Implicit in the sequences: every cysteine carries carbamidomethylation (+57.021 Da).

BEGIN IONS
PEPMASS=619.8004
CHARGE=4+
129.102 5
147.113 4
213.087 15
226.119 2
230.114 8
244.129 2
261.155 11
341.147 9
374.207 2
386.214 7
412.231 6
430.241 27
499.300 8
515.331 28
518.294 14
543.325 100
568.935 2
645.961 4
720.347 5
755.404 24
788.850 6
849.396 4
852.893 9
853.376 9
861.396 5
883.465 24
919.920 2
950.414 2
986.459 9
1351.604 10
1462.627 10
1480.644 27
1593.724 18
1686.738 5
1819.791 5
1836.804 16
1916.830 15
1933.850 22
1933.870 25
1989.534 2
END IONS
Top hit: RATTLPDQLENNHHESN(deam)GTVNK (prob. 0.98)
Explained intensity: 85% | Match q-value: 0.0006 | Organism: Trichoplusia ni
Fragment assignments: y1-H2O (129.102); y1 (147.113); internal PD (213.087); y2-NH3 (244.129); y2 (261.155); internal PDQ (341.147); b4-H2O (412.231); b4 (430.241); a5 (515.331); y5 (518.294); b5 (543.325); y7 (720.347); b7 (755.404); y14-NH3++ (788.850); y8 (849.396); y15-NH3++ (852.893); y15++ (861.396); b8 (883.465); y9 (986.459); y12 (1351.604); y13-H2O (1462.627); y13 (1480.644); y14 (1593.724); y16-NH3 (1819.791); y16 (1836.804); y17-NH3 (1916.830); y17 (1933.870)

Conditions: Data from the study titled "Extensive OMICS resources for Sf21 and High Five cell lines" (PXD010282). Species in the dataset: Spodoptera frugiperda and Trichoplusia ni. Conditions of this sample: strain: High Five; material: cells; extract: tryptic peptides, high pH reversed-phase prefractionated; method: MaxQuant Andromeda peak list, HCD FTMS. Cleaved with trypsin. Processing: isotope clusters collapsed and converted to charge 1; other peaks left as measured.